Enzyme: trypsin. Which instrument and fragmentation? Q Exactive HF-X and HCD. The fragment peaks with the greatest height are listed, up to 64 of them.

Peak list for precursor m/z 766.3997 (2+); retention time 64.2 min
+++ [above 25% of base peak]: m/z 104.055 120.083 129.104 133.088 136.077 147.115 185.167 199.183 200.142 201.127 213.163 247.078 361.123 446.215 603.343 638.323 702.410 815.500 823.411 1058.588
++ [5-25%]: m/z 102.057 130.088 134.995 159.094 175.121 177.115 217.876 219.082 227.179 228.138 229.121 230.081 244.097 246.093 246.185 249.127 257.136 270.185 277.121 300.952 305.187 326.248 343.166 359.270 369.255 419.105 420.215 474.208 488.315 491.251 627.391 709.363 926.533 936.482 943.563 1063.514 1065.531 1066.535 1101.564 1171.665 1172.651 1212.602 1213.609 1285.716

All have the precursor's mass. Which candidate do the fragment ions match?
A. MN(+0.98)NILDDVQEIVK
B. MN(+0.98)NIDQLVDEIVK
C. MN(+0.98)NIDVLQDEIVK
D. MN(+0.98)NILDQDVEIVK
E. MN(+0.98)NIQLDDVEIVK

B = MN(+0.98)NIDQLVDEIVK.

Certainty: 0.95
Peak identities: 147.115 is y1; 246.185 is y2; 359.270 is y3; 488.315 is y4; 603.343 is y5; 702.410 is y6; 815.500 is y7; 943.563 is y8; 1058.588 is y9; 1171.665 is y10; 1285.716 is y11; 247.078 is b2; 361.123 is b3; 474.208 is b4; 129.104 is y1-H2O; 130.088 is y1-NH3; 926.533 is y8-NH3; 219.082 is a2; 446.215 is a4; 343.166 is int. N(+0.98)NI; 102.057 is E immonium; 104.055 is M immonium